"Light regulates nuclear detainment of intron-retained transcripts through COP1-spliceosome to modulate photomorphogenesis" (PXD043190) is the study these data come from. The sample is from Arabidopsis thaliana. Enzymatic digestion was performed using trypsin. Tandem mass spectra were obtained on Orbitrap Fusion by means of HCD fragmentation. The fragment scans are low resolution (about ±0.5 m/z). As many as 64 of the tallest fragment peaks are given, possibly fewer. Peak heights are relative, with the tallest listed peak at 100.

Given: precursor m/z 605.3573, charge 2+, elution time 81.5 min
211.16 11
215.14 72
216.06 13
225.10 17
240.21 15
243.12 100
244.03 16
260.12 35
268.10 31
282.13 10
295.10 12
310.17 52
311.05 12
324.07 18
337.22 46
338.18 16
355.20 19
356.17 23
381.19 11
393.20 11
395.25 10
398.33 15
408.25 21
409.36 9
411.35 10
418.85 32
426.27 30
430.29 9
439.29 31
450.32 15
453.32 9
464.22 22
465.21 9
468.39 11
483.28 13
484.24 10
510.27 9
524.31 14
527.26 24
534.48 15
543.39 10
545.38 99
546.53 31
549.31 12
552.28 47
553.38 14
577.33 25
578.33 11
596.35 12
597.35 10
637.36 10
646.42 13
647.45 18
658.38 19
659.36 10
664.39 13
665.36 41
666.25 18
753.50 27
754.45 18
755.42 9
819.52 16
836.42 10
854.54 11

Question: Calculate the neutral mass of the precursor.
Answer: 1208.700 Da [(m/z − 1.00728) × 2].

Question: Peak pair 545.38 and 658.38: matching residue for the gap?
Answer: Gap of 113.00 observed, consistent with residue mass 113.08 for leucine or isoleucine (L/I).

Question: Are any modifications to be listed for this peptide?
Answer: No, none.

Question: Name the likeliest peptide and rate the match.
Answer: ELLPVLPGISAT
Match probability: 0.99

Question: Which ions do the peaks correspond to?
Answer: a2 (215.14), b2-H2O (225.10), b2 (243.12), y3-H2O (260.12), b3 (356.17), b4 (453.32), a5 (524.31), y6-H2O (527.26), y6 (545.38), y6 13C (546.53), b5 (552.28), b5 13C (553.38), p-H2O(2+) (596.35), y7 (658.38), y7 13C (659.36), b6 (665.36), b6 13C (666.25), b8 (819.52), y9-H2O (836.42), y9 (854.54)

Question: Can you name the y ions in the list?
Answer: y6, y7 and y9.

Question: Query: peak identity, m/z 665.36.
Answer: Ion: b6. m/z: 665.36. Corresponds to the first 6 residues (ELLPVL), charge 1+.